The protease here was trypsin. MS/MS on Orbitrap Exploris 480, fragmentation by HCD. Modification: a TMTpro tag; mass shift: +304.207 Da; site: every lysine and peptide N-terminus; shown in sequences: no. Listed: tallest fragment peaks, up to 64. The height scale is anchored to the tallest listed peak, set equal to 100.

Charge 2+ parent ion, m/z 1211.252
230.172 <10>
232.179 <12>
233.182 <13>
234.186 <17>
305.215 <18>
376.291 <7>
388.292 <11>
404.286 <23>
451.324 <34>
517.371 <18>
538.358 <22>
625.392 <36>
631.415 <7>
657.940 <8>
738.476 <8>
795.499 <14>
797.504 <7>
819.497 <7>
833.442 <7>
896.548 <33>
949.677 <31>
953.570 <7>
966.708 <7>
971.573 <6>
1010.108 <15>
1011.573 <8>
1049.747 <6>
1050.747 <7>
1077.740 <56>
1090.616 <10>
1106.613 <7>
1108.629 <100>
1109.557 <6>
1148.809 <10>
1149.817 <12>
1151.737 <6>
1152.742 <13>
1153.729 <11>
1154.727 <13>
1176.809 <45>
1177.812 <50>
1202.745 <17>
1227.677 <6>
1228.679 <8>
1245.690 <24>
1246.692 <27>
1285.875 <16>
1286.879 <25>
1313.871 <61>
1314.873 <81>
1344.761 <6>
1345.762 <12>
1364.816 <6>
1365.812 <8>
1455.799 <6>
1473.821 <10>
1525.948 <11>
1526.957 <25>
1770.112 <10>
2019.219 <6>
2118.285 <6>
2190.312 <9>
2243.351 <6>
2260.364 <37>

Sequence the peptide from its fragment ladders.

The precursor sits at m/z 1211.252 with charge 2+, so the neutral mass is 2420.489 Da.

From the C-terminus, the y series, with water plus one proton (19.018) as its origin:
y1 451.324: +432.306 = K(+304.21)
y2 538.358: +87.034 = S
y3 625.392: +87.034 = S
y4 738.476: +113.084 = L/I
y5 795.499: +57.023 = G
y6 896.548: +101.049 = T
y7 1011.573: +115.025 = D
y8 1108.629: +97.056 = P
y9 1245.690: +137.061 = H
y10 1344.761: +99.071 = V
Mass difference, last y ion to MH+: 1076.74 = unidentified residues

b series, N-terminal residue first, counted from a proton (1.007):
b1 404.286: +403.279 = V with the terminal +304.21
b2 517.371: +113.085 = L/I
b3 949.677: +432.306 = K(+304.21)
b4 1077.740: +128.063 = Q
b5 1176.809: +99.069 = V
b6 1313.871: +137.062 = H
b8 1525.948: +212.077 = a gap consistent with D + P

We match the spectrum to VLKQVHPDTGISSK, calculated mass 2420.457 Da. The masses do not tell L from I, so that choice is not read from the ladders.

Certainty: confident
Ion assignments:
y8: 1108.629
b6 isotope: 1314.873
b6: 1313.871
b4: 1077.740
b5 isotope: 1177.812
b5: 1176.809
y3: 625.392
y1: 451.324
y6: 896.548
b3: 949.677
y9 isotope: 1246.692
a6 isotope: 1286.879
y9: 1245.690
b1: 404.286
y2: 538.358
cleaved tag: 305.215
b2: 517.371
precursor-NH3++: 1202.745
a6: 1285.875
y5: 795.499
a5 isotope: 1149.817
b8: 1525.948
y8-H2O: 1090.616
a5: 1148.809
y9-H2O isotope: 1228.679
y4: 738.476
y7: 1011.573
a1: 376.291
KQVH internal: 797.504
a4 isotope: 1050.747
y11-NH3: 1455.799
y9-H2O: 1227.677
y10: 1344.761
a4: 1049.747